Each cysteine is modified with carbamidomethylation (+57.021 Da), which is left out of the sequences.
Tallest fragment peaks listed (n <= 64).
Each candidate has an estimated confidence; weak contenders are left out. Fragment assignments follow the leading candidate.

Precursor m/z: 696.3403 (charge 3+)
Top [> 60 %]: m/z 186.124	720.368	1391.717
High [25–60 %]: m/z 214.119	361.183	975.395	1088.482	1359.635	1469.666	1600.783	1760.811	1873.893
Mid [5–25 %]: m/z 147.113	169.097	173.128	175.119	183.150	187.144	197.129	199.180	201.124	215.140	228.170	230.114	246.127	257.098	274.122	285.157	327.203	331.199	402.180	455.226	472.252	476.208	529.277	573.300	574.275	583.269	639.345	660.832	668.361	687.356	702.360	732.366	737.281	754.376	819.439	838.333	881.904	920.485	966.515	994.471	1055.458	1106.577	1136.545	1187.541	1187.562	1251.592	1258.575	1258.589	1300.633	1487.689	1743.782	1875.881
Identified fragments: y(1) (175.119) | y(3) (361.183) | y(4) (476.208) | y(6) (737.281) | y(7) (838.333) | y(8) (975.395) | y(9) (1088.482) | y(10) (1187.541) | y(11) (1258.589) | y(12) (1359.635) | y(13) (1487.689) | y(14) (1600.783) | y(15) (1760.811) | y(16) (1873.893) | b(2) (214.119) | b(3) (327.203) | y(13)-H2O (1469.666) | y(15)-NH3 (1743.782) | a(2) (186.124) | internal QT (230.114) | internal IC-CO (246.127) | internal IC (274.122) | internal CLQ (402.180)
Putative peptide: NVICLQTAVLHTTCN[Deamidated]GER 99%
PTMs: deamidation on N15; Monoisotopic mass: 2085.9936 Da; Error: +2.6 ppm; Share of listed intensity explained: 52%; Cleavages seen: 14 of 17; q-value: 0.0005; Source protein: Protein transport protein SEC24 (BJF96_g10004, A0A2J8DY81); Measured neutral mass: 2085.999 Da

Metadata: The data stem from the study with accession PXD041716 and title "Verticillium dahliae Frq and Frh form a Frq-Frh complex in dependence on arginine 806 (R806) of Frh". Sample: Verticillium dahliae JR2. Sample conditions: strain: JR2; material: mycelium; medium: simulated xylem medium; time: 2 days; extract: GFP pull-down eluate. The protein sample was treated with trypsin for digestion. Instrument = Q Exactive HF. Fragment m/z values are singly charged equivalents where a charge could be assigned, and as recorded otherwise.